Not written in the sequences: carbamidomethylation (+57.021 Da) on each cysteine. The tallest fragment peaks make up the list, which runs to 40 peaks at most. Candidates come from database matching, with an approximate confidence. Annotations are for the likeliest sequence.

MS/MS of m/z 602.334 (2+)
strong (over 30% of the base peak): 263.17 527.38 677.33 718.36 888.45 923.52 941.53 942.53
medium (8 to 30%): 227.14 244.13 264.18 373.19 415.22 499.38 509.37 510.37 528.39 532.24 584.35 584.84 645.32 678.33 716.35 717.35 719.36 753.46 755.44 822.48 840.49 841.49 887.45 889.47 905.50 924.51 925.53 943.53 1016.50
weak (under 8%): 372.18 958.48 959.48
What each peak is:
263.17,y2 +PF
677.33,y6
527.38,b5
753.46,b7 +PE
840.49,b8 +S
941.53,b9 +T
958.48,y9-H2O
509.37,b5-H2O
822.48,b8-H2O
923.52,b9-H2O
499.38,a5
528.39,b5 M+1
678.33,y6 M+1
942.53,b9 M+1
Candidate: KVLSVPESTPF
Est. probability: 0.90
Molecular formula: C56H90N12O17
Calculated monoisotopic mass: 1202.6547 Da
Bonds covered: 4 of 10
Precursor neutral mass: 1202.653 Da

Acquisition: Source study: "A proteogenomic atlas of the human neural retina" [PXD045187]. Derived from Homo sapiens. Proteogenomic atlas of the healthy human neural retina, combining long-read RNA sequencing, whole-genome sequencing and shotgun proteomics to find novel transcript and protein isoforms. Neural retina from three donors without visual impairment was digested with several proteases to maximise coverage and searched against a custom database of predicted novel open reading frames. The digesting enzyme was chymotrypsin. Instrument: timsTOF Pro 2. Fragment masses are of low resolution, good to about 0.5 m/z.